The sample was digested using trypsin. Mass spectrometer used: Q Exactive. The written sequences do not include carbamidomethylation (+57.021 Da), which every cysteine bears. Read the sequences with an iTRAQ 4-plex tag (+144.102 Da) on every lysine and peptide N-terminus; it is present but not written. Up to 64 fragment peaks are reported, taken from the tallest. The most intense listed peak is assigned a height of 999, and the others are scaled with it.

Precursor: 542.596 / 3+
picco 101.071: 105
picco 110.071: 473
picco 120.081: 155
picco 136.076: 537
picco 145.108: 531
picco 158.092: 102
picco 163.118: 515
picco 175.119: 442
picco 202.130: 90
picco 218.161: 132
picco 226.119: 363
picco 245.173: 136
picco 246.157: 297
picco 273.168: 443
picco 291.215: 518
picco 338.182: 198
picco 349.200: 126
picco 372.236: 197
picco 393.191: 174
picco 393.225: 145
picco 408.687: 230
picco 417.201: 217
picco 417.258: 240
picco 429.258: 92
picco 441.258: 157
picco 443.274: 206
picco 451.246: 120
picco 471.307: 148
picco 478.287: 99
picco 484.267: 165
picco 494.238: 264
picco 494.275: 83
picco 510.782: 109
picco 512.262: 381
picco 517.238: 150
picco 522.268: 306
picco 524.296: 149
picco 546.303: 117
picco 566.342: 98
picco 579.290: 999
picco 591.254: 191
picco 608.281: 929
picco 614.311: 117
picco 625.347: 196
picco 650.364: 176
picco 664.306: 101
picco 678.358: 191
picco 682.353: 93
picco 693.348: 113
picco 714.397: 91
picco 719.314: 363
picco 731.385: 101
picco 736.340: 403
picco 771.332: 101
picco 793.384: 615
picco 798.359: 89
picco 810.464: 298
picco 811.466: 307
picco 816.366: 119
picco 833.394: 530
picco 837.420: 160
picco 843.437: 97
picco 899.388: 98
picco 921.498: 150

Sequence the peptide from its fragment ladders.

Given a precursor m/z of 542.596 and a charge of 3+, the neutral mass equals 1624.766 Da.

Here is the y series, read from the C-terminus and starting from water plus a proton (19.018):
y1 175.119: +156.101 = R
y3 393.191: +218.072 = a gap, perhaps A + M(+15.99), or M + S
y4 494.238: +101.047 = T
y5 608.281: +114.043 = N
y6 736.340: +128.059 = Q
y7 833.394: +97.054 = P
Difference between MH+ and the last y ion: 792.38 = a stretch of undetermined residues

Stepping through the b ions from the N-terminus, beginning from a proton (1.007):
b1 246.157: +245.150 = T with the terminal +144.10
b2 393.225: +147.068 = F
b3 522.268: +129.043 = E
b4 579.290: +57.022 = G
b5 678.358: +99.068 = V
b6 793.384: +115.026 = D

Reading, N- to C-terminus: TFEGVDPQNT[gap 218.072]R (unresolved stretches are given as masses).

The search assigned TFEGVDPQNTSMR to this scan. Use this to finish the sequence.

218.072 Da is SM, whose residues add up to 218.073.
The whole peptide comes to 1624.764 Da, against 1624.766 measured.

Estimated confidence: 99%
Fragment ions:
  175.119 y1
  393.191 y3
  494.238 y4
  608.281 y5
  736.340 y6
  833.394 y7
  417.201 y7(2+)
  246.157 b1
  393.225 b2
  522.268 b3
  579.290 b4
  678.358 b5
  793.384 b6
  158.092 y1-NH3
  591.254 y5-NH3
  719.314 y6-NH3
  816.366 y7-NH3
  408.687 y7-NH3(2+)
  218.161 a1
  494.275 a3
  650.364 a5
  226.119 internal PQ
  101.071 imm. Q
  120.081 imm. F
  145.108 whole tag